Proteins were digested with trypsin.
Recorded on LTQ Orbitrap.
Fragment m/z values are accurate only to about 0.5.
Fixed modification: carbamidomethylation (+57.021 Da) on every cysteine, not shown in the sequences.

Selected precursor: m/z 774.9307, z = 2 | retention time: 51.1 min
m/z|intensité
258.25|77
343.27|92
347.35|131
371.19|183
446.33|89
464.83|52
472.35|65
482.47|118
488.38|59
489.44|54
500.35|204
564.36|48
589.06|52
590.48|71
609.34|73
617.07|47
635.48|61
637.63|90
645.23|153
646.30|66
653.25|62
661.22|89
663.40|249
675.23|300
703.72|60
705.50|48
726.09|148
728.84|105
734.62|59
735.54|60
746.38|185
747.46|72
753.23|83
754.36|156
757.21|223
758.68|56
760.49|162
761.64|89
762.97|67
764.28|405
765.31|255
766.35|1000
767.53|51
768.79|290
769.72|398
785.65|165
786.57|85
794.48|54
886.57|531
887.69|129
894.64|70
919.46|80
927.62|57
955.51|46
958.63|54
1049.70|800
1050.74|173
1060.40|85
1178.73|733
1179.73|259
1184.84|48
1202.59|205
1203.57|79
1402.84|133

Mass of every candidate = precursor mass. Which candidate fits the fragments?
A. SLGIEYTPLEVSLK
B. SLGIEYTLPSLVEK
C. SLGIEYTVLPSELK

The answer is SLGIEYTPLEVSLK, option A.

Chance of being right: 99%
Peak identities: 258.25 = b3; 343.27 = a4; 347.35 = y3; 371.19 = b4; 446.33 = y4; 472.35 = a5; 482.47 = b5-H2O; 500.35 = b5; 635.48 = a6; 637.63 = y11-H2O 2+; 663.40 = b6; 675.23 = y12 2+; 746.38 = b7-H2O; 764.28 = b7; 765.31 = b7 M+1; 766.35 = precursor-H2O 2+; 785.65 = y7; 786.57 = y7 M+1; 886.57 = y8; 887.69 = y8 M+1; 1049.70 = y9; 1050.74 = y9 M+1; 1178.73 = y10; 1179.73 = y10 M+1; 1184.84 = b11-H2O; 1202.59 = b11; 1203.57 = b11 M+1; 1402.84 = b13